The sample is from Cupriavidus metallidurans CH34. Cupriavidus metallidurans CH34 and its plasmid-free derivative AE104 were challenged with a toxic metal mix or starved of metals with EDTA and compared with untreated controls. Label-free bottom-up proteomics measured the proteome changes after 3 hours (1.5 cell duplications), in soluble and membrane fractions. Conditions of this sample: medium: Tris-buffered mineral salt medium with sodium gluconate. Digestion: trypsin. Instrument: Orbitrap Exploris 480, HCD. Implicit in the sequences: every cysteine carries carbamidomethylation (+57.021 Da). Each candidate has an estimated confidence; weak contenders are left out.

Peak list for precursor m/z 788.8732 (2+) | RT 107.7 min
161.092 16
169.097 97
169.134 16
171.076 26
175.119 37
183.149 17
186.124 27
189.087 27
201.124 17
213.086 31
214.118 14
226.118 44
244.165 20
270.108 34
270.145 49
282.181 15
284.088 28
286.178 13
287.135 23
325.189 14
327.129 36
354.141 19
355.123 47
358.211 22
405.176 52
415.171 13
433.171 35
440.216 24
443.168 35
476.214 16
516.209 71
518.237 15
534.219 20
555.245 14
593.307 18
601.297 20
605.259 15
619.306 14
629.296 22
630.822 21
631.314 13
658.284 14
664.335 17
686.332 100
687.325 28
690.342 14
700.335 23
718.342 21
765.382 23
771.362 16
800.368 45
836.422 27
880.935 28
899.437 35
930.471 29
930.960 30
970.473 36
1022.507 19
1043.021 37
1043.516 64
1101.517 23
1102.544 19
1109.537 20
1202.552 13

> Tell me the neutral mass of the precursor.
The neutral mass is 1575.732 Da, from (m/z − 1.00728) × 2.

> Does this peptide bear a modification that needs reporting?
No modification to report.

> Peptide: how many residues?
15 residues in total.

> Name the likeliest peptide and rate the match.
STVSTMAVNPACNPK - 0.99

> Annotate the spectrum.
244.165 [y2]; 358.211 [y3]; 518.237 [y4]; 686.332 [y6]; 800.368 [y7]; 899.437 [y8]; 970.473 [y9]; 1101.517 [y10]; 1202.552 [y11]; 189.087 [b2]; 171.076 [b2-H2O]; 270.145 [b3-H2O]; 161.092 [a2]; 443.168 [int(NPAC)]

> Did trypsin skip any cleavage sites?
No missed sites.